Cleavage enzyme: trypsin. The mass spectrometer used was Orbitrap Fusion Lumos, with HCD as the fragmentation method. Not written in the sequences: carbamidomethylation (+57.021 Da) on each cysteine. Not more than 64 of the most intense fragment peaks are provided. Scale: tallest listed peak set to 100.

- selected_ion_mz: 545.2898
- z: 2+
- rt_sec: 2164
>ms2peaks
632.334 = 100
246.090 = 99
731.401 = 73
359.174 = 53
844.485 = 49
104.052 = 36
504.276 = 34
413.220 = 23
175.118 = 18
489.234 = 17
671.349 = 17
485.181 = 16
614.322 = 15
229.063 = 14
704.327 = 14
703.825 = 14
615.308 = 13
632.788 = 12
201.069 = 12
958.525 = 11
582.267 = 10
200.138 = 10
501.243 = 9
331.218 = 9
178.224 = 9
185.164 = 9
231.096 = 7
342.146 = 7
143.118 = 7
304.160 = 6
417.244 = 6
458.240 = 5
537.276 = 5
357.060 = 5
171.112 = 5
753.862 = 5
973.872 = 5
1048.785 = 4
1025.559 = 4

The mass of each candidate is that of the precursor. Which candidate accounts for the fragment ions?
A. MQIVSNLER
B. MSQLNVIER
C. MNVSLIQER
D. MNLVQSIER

D; MNLVQSIER. A count of matched b and y ions gives 4 for A, 4 for B, 5 for C and 11 for D.

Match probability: 99%
Interpreted peaks: y1 175.118, y2 304.160, y3 417.244, y4 504.276, y5 632.334, y6 731.401, y7 844.485, y8 958.525, b2 246.090, b3 359.174, b4 458.240, y5-H2O 614.322, y5-NH3 615.308, b2-NH3 229.063, b3-NH3 342.146, immonium M 104.052